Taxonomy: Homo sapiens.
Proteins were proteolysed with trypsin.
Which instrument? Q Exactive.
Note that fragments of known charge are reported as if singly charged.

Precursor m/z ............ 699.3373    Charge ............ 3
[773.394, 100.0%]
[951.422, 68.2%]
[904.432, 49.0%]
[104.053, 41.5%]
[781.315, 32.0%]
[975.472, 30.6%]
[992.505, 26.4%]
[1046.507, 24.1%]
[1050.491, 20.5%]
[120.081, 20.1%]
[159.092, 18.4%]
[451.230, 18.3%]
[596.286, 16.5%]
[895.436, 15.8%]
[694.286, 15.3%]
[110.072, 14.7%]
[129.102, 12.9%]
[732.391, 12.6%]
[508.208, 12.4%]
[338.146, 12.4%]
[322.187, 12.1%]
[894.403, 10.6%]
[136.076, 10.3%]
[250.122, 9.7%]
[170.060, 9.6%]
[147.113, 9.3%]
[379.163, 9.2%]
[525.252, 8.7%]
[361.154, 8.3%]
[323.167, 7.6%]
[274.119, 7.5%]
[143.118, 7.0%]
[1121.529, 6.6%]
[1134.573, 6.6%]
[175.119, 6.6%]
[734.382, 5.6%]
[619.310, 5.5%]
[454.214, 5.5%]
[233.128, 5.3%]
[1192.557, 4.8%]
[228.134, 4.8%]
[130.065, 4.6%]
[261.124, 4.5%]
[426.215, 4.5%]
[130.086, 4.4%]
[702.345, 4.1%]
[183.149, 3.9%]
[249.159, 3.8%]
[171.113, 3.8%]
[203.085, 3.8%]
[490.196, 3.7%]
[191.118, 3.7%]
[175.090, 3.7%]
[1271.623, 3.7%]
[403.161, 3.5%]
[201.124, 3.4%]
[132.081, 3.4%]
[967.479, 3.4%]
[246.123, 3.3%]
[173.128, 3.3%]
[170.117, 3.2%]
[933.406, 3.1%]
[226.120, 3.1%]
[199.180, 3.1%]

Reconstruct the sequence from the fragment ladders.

Precursor m/z = 699.3373, charge = 3+, neutral mass = 2094.990 Da.

y-ion series, C-terminus onward, starting at 19.018 (water plus a proton):
y1 147.113: +128.095 = K
y2 250.122: +103.009 = C
y3 379.163: +129.041 = E
y4 508.208: +129.045 = E
y5 694.286: +186.078 = W
y6 781.315: +87.029 = S
y7 894.403: +113.088 = L/I
y8 951.422: +57.019 = G
y9 1050.491: +99.069 = V
y10 1121.529: +71.038 = A
y11 1192.557: +71.028 = A
Going from the last y ion to the whole peptide (MH+): 903.44 = residues not identified by this step

b-ion ladder, read starting at the N-terminus, from a single proton (1.007):
b? 338.146: +337.139 = residues not identified by this step
b? 451.230: +113.084 = L/I
b? 773.394: +322.164 = residues not identified by this step
b? 904.432: +131.038 = M
b? 975.472: +71.040 = A
b? 1046.507: +71.035 = A

Partial sequence: [337.139 Da]L[322.164 Da]MAAVGLSWEECK. Leu and Ile weigh the same, so both are written L.

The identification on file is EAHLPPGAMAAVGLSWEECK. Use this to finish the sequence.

- EAH: calculated 337.139, observed 337.139
- PPGA: calculated 322.164, observed 322.164
Whole peptide: calculated 2094.987 Da, measured 2094.990.

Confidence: strong, 90%
Could also be: AEHLPPGAMAAVGLSWEECK, very weak, 5%
Explained peaks for the leading candidate:
- 773.394: b8
- 951.422: y8
- 904.432: b9
- 104.053: imm(M)
- 781.315: y6
- 975.472: b10
- 1046.507: b11
- 1050.491: y9
- 159.092: imm(W)
- 451.230: b4
- 694.286: y5
- 110.072: imm(H)
- 129.102: y1-H2O
- 508.208: y4
- 338.146: b3
- 322.187: int AHL
- 894.403: y7
- 250.122: y2
- 147.113: y1
- 379.163: y3
- 525.252: int PPGAMA
- 361.154: y3-H2O
- 323.167: b6 2+
- 274.119: int SW
- 143.118: int AV-CO
- 1121.529: y10
- 454.214: int PPGAM
- 1192.557: y11
- 228.134: int AVG
- 130.086: y1-NH3
- 171.113: int AV
- 203.085: int AM
- 490.196: y4-H2O
- 175.090: int AM-CO
- 403.161: int SWE
- 201.124: int LS
- 246.123: int SW-CO
- 173.128: int LS-CO
- 933.406: y8-H2O
- 226.120: b4 2+